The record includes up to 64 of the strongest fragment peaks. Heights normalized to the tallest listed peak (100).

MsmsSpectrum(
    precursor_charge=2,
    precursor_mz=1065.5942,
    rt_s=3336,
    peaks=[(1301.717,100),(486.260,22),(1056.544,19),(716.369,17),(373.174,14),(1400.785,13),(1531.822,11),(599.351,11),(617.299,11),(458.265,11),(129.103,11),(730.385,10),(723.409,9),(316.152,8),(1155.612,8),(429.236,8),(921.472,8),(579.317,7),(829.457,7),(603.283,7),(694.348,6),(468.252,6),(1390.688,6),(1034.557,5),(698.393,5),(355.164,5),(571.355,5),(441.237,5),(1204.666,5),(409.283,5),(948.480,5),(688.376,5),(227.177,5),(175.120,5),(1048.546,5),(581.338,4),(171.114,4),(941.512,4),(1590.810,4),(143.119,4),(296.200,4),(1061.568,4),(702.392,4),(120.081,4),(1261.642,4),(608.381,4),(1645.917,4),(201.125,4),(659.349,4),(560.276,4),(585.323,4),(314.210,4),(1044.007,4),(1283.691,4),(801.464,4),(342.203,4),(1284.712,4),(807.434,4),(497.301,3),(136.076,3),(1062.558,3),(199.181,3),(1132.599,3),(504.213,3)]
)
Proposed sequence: GISDLIMVPGLINLDFADVK (prob. 0.90)
PTMs: none
Elemental formula: C97H160N22O29S
Theoretical neutral mass: 2129.1442 Da
Error: +13.9 ppm
Backbone bonds with an ion: 12 of 19
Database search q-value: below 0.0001
From protein: Cell division protein FtsZ (ftsZ, Q728V3)
Order not shown by the fragments: G1-I2, S3-D4, G10-L11, F16-K20
Peak assignments: 120.081 Imm-F, 129.103 y_1-H2O, 143.119 a_2, 171.114 b_2, 199.181 int LI-CO, 201.125 int IS, 227.177 int LI, 316.152 int ISD, 342.203 int DLI, 355.164 b_4-H2O, 373.174 b_4, 429.236 int ISDL, 458.265 a_5, 468.252 b_5-H2O, 486.260 b_5, 579.317 y_5, 581.338 b_6-H2O, 608.381 int PGLINL, 694.348 y_6, 702.392 a_7, 730.385 b_7, 807.434 y_7, 829.457 b_8, 921.472 y_8, 1034.557 y_9, 1204.666 y_11, 1301.717 y_12, 1400.785 y_13, 1531.822 y_14

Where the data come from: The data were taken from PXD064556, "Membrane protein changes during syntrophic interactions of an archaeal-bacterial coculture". The study covers Nitratidesulfovibrio vulgaris str. Hildenborough and Methanococcus maripaludis S2. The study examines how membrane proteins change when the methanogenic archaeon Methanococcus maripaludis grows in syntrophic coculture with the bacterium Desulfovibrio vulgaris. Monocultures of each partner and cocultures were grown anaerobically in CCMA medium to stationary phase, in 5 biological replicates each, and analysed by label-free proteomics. Experimental condition: material: whole cells; medium: CCMA medium, anaerobic, 37 °C; time: stationary phase. Protein digestion was performed with trypsin. The spectra come from Orbitrap Exploris 480, and fragmentation was by HCD.